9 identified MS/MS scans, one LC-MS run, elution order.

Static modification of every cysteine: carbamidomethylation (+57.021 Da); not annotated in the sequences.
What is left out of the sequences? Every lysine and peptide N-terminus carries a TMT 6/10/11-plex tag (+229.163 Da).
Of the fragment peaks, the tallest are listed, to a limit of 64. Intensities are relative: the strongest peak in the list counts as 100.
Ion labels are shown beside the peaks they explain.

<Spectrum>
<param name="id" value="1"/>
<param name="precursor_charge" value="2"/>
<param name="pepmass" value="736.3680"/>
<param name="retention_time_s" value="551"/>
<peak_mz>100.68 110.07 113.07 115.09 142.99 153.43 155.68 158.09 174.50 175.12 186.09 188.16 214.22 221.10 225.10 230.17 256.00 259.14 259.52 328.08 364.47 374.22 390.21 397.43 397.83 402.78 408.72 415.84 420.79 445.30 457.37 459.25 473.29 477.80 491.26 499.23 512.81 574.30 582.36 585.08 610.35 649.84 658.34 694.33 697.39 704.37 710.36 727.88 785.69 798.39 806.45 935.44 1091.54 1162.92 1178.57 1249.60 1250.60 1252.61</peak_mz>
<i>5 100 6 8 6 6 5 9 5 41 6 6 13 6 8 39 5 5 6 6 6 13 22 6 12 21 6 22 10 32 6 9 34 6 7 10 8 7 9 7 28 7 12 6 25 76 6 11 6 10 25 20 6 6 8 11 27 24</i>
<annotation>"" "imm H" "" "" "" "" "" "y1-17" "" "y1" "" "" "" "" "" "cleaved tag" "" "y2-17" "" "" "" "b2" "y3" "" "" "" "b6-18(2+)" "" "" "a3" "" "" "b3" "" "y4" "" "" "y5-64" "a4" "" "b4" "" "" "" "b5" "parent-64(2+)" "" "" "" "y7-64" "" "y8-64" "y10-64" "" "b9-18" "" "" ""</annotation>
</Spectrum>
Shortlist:
#1 SGVHSHM[+15.9949]TNTR	99%
Elemental formula: C56[13C]4H99N20[15N]O20S
Precursor error: +0.9 ppm
Bonds covered: 7 of 10
From protein: 5-oxoprolinase (Oplah, Q8K010)
Protein positions: 1134-1144

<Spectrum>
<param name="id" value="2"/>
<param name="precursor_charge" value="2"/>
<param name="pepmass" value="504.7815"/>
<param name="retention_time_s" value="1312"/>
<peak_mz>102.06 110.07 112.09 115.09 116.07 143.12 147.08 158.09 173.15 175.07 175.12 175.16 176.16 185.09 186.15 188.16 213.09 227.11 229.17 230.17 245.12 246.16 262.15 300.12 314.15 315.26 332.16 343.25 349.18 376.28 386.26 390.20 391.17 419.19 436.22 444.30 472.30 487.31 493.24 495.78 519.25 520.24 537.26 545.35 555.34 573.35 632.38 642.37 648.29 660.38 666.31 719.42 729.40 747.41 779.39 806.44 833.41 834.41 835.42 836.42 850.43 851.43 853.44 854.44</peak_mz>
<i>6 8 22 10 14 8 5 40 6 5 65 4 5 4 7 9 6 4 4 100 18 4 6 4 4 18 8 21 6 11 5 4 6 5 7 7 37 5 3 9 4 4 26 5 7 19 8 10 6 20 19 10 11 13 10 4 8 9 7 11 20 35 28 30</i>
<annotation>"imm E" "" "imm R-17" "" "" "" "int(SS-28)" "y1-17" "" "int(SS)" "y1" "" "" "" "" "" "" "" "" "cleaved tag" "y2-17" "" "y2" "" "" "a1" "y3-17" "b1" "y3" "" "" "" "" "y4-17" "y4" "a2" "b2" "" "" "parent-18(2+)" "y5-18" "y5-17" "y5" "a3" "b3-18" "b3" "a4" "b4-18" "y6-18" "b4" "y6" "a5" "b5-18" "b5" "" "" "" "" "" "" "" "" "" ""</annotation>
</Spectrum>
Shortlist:
#1 IETSSSR	99%
Elemental formula: C38[13C]4H74N11[15N]O16
Precursor error: +3.4 ppm
Bonds covered: 6 of 6
From protein: Basement membrane-specific heparan sulfate proteoglycan core protein (Hspg2, Q05793)
Protein positions: 2153-2159

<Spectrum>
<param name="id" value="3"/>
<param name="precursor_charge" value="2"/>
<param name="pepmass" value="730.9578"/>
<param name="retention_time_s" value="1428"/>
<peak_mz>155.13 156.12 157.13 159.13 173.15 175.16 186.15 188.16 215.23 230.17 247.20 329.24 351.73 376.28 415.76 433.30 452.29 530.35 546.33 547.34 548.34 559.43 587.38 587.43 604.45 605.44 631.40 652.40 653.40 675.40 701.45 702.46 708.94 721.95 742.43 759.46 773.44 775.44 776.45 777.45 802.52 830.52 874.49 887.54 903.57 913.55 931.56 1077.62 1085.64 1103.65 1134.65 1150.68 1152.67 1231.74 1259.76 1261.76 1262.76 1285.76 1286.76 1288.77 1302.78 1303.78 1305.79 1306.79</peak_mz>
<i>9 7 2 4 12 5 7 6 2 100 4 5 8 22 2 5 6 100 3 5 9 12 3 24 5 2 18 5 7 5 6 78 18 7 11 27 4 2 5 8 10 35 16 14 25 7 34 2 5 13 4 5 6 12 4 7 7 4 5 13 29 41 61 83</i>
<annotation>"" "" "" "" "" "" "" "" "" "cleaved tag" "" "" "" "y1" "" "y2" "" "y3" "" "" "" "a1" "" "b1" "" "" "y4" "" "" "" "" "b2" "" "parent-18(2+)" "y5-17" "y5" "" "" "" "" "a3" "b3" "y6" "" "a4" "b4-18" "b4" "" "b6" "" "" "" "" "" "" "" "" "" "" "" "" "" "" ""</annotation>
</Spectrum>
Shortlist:
#1 KDQTPGK	99%
Elemental formula: C56[13C]12H116N13[15N]3O18
Precursor error: +3.0 ppm
Bonds covered: 6 of 6
From protein: Myosin-7 (Myh7, Q91Z83)
Protein positions: 207-213

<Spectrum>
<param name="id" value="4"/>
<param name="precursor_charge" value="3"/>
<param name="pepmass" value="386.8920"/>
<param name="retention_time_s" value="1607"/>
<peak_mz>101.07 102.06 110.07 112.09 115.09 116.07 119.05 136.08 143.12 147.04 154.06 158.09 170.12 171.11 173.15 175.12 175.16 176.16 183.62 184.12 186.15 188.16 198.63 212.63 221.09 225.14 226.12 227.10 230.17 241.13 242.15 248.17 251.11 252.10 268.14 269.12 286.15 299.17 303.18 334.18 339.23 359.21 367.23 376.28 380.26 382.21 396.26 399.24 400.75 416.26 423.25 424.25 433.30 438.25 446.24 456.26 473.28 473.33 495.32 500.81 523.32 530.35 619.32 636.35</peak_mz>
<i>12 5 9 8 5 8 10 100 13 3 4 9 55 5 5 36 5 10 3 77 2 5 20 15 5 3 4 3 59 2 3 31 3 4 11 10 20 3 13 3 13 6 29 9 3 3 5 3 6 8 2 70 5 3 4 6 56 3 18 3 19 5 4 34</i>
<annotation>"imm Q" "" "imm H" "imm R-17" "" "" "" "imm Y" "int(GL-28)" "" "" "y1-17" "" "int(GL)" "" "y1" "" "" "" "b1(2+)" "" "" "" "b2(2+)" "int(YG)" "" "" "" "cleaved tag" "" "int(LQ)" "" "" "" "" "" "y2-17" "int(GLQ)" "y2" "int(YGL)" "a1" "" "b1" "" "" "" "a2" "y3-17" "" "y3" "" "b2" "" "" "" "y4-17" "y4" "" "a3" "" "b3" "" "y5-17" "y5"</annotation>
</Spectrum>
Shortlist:
#1 HGVYGLQR	99%
Elemental formula: C49[13C]4H84N15[15N]O13
Precursor error: +2.9 ppm
Bonds covered: 7 of 7

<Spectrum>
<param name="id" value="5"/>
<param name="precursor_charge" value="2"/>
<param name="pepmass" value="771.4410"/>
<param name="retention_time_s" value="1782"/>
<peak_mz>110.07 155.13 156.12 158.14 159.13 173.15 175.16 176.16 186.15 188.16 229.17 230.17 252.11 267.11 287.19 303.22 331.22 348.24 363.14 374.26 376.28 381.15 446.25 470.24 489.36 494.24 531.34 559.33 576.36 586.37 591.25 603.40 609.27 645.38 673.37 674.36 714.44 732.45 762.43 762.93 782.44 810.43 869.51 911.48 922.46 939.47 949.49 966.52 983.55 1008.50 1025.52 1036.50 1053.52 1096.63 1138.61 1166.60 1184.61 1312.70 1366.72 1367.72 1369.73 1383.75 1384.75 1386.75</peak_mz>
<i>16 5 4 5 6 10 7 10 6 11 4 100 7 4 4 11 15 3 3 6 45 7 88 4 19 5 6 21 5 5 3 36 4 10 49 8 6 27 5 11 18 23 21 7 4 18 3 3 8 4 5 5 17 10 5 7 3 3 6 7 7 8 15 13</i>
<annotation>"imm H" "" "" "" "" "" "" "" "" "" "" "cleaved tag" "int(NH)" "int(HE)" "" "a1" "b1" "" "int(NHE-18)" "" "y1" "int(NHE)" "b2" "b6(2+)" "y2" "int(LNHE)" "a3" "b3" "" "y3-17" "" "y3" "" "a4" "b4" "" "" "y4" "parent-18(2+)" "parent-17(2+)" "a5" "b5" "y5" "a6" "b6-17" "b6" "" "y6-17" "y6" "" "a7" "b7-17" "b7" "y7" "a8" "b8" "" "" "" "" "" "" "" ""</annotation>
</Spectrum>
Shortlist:
#1 TDLNHENLK	99%
Elemental formula: C61[13C]8H114N16[15N]2O21
Precursor error: +3.9 ppm
Bonds covered: 8 of 8
From protein: Creatine kinase M-type (Ckm, P07310)
Protein positions: 108-116

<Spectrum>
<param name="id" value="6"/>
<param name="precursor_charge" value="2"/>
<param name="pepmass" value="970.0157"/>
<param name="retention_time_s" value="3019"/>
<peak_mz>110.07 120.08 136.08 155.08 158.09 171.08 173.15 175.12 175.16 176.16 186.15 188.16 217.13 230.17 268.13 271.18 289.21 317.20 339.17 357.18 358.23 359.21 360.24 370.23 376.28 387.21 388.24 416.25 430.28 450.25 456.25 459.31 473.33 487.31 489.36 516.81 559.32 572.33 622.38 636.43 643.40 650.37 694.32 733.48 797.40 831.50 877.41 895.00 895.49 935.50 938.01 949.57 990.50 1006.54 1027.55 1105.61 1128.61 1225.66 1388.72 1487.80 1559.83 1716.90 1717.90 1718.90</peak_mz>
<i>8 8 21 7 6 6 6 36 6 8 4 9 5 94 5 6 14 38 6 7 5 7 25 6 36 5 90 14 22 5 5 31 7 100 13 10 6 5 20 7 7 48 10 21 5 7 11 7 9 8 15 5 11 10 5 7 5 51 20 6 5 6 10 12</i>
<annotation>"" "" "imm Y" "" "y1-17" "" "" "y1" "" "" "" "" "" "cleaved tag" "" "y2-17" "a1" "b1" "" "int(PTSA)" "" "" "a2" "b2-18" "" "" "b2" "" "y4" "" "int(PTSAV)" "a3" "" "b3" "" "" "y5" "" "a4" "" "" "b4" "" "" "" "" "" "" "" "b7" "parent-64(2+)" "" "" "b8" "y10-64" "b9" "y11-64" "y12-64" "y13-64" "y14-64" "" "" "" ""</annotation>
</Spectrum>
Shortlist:
#1 SAVYPTSAVQM[+15.9949]EAALR	99%
Elemental formula: C81[13C]4H140N21[15N]O27S
Precursor error: +4.4 ppm
Bonds covered: 10 of 15
From protein: Mitochondrial peptide methionine sulfoxide reductase (Msra, Q9D6Y7)
Protein positions: 157-172

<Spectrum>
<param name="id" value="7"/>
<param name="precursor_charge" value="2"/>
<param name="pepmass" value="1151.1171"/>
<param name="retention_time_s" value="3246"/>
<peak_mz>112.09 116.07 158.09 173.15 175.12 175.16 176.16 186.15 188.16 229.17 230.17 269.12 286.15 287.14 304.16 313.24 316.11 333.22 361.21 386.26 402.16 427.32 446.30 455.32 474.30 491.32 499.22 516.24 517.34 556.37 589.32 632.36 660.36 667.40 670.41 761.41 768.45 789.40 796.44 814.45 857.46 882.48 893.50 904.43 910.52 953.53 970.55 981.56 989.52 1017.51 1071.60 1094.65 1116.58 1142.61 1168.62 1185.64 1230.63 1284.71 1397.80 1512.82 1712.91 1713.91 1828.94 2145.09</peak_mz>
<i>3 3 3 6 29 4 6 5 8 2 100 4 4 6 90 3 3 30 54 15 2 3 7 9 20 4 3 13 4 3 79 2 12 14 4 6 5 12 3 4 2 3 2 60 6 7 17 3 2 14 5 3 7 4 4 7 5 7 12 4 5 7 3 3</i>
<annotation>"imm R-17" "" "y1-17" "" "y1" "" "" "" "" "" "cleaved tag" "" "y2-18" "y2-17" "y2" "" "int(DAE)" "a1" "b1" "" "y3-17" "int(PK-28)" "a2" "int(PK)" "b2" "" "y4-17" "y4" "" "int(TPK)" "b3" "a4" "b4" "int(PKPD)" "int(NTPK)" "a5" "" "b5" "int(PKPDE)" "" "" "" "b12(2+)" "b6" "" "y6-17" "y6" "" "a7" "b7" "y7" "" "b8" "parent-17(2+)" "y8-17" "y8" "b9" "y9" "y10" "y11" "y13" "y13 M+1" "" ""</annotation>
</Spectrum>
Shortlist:
#1 MLDAEDIVNTPKPDER	99%
Elemental formula: C93[13C]8H167N23[15N]2O33S
Precursor error: +4.7 ppm
Bonds covered: 13 of 15
From protein: Alpha-actinin-2 (Actn2, Q9JI91)
Protein positions: 228-243

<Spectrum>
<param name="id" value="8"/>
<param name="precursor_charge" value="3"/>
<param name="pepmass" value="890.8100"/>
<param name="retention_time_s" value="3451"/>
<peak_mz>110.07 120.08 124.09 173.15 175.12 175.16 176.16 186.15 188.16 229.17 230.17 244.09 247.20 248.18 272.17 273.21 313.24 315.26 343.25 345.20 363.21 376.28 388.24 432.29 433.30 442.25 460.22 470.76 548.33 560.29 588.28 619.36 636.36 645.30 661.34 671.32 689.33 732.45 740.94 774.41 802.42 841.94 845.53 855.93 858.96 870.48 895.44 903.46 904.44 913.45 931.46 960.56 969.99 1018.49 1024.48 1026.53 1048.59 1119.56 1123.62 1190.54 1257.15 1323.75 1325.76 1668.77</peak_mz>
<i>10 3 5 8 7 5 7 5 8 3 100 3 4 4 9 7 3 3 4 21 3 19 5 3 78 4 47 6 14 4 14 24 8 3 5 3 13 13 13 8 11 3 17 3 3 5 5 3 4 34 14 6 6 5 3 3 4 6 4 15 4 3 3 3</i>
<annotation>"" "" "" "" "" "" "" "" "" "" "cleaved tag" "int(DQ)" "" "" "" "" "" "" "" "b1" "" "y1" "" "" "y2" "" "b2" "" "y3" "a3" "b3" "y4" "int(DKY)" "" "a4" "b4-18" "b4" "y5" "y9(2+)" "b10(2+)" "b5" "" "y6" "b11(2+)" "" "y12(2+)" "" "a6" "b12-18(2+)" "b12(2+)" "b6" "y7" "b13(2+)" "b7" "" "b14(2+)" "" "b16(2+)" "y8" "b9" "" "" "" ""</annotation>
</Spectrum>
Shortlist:
#1 DDQTLESGDKYDIIADGK	99%
Elemental formula: C107[13C]12H191N24[15N]3O41
Precursor error: +2.9 ppm
Bonds covered: 16 of 17
From protein: Titin (Ttn, A2ASS6)
Protein positions: 14376-14393

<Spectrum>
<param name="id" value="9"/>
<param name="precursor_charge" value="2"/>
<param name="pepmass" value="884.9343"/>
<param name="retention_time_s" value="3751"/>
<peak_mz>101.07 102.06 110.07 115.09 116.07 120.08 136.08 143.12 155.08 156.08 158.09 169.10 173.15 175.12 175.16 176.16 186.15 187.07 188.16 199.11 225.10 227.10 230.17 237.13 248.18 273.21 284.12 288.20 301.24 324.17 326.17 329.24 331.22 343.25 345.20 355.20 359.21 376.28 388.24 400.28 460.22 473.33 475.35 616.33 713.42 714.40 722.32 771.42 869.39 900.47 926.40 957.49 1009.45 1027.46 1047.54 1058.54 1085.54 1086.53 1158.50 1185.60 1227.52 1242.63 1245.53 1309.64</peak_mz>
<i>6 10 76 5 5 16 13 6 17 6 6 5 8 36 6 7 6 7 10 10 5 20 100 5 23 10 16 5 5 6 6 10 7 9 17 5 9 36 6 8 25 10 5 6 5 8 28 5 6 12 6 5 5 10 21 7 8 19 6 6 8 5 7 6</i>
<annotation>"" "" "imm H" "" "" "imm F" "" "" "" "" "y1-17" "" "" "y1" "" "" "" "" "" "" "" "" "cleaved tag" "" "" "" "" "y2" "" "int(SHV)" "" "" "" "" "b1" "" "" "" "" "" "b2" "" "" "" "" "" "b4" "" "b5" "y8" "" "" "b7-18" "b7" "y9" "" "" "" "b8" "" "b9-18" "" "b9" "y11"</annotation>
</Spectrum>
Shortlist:
#1 DDFDFGTMSHVIR	99%
Elemental formula: C75[13C]4H118N19[15N]O24S
Precursor error: +4.9 ppm
Bonds covered: 9 of 12
From protein: NAD(P) transhydrogenase, mitochondrial (Nnt, Q61941)
Protein positions: 412-424

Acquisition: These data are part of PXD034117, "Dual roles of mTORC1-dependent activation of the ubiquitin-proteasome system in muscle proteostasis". Sample from Mus musculus. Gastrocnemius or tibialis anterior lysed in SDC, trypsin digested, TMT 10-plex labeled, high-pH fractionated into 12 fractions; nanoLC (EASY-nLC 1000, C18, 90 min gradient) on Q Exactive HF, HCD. Recorded for this sample: material: skeletal muscle. Peptides were generated by digestion with trypsin. The instrument was Q Exactive HF.